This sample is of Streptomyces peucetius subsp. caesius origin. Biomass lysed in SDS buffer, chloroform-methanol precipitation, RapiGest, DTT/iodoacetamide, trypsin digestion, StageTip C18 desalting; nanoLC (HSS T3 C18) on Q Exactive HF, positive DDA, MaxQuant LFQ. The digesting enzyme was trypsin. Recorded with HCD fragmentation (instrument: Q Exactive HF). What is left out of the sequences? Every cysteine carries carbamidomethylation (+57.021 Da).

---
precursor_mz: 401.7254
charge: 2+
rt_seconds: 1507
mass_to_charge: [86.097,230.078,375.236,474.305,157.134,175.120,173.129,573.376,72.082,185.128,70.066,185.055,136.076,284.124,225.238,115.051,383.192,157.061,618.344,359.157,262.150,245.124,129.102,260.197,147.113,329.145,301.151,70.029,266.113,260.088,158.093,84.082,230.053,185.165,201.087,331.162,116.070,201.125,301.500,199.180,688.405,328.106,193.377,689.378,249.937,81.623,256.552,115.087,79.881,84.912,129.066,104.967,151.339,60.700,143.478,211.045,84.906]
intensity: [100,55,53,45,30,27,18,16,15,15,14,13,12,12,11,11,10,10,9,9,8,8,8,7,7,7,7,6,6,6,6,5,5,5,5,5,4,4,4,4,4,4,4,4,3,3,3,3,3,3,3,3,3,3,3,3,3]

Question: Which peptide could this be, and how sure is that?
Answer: NN[+0.9840]VVLSR (confidence 0.90); alternatively N[+0.9840]NVVLSR (confidence 0.10)
Positional isomers that this scan does not fully resolve.

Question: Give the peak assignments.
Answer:
  86.097 immonium L/I
  230.078 b2
  375.236 y3
  474.305 y4
  175.120 y1
  173.129 int. LS-CO
  573.376 y5
  72.082 immonium V
  262.150 y2
  245.124 y2-NH3
  329.145 b3
  301.151 a3
  158.093 y1-NH3
  201.125 int. LS
  688.405 y6

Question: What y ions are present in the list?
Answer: y1, y2, y3, y4, y5 and y6.

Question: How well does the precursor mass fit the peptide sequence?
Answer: From the calculated m/z, 401.7245, an error of +2.2 ppm follows.

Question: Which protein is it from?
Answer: 30S ribosomal protein S1 (rpsA, A0ABY6I3I2), residues 184 to 190.